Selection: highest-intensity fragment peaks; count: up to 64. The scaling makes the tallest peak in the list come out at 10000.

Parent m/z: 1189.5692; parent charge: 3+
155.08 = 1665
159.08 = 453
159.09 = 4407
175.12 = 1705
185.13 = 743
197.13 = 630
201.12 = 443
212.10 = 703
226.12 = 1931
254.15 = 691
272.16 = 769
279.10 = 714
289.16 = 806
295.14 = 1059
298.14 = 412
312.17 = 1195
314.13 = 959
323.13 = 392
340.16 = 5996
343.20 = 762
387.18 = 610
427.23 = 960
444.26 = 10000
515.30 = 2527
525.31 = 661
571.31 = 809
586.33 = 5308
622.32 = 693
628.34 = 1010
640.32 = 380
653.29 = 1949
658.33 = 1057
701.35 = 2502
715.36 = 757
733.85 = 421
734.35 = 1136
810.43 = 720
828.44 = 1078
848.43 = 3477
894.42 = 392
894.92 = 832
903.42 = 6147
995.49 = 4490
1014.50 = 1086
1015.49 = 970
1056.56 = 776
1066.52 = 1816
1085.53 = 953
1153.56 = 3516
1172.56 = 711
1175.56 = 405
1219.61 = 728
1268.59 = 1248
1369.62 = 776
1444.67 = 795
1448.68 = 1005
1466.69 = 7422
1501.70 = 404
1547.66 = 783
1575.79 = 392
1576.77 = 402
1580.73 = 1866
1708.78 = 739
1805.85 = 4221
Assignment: IASALDSLGIDYIEGGWPGANPTDSAFFDAAPATR - 99%
Monoisotopic mass: 3565.7001 Da; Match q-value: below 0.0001; From protein: Citramalate synthase (SPO2130, Q5LRJ7); Residues: 32-66; Protein's organism: Ruegeria pomeroyi
Identified fragments: 155.08 (int(PG)), 159.08 (int(AS)), 159.09 (W immonium), 175.12 (y1), 185.13 (b2), 201.12 (int(SL)), 212.10 (int(NP)), 226.12 (int(PGA)), 254.15 (b3-H2O), 272.16 (b3), 279.10 (int(DY)), 314.13 (int(PTD)), 340.16 (int(PGAN)), 343.20 (b4), 387.18 (int(SALD)), 427.23 (y4-NH3), 444.26 (y4), 515.30 (y5), 571.31 (b6), 586.33 (y6), 640.32 (b7-H2O), 658.33 (b7), 701.35 (y7), 733.85 (y14^2), 810.43 (b9-H2O), 828.44 (b9), 848.43 (y8), 894.42 (y18-H2O^2), 894.92 (y18-NH3^2), 903.42 (y18^2), 995.49 (y9), 1056.56 (b11), 1066.52 (y10), 1153.56 (y11), 1219.61 (b12), 1268.59 (y12), 1369.62 (y13), 1448.68 (y14-H2O), 1466.69 (y14), 1575.79 (b16), 1580.73 (y15), 1708.78 (y17), 1805.85 (y18)

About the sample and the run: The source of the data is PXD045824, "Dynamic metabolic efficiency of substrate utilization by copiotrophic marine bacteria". Organisms in this study: Alteromonas macleodii and Ruegeria pomeroyi DSS-3. The sample: strain: DSS-3; material: cells; medium: glucose + acetate. Cleavage enzyme: trypsin. Instrument used: Orbitrap Fusion.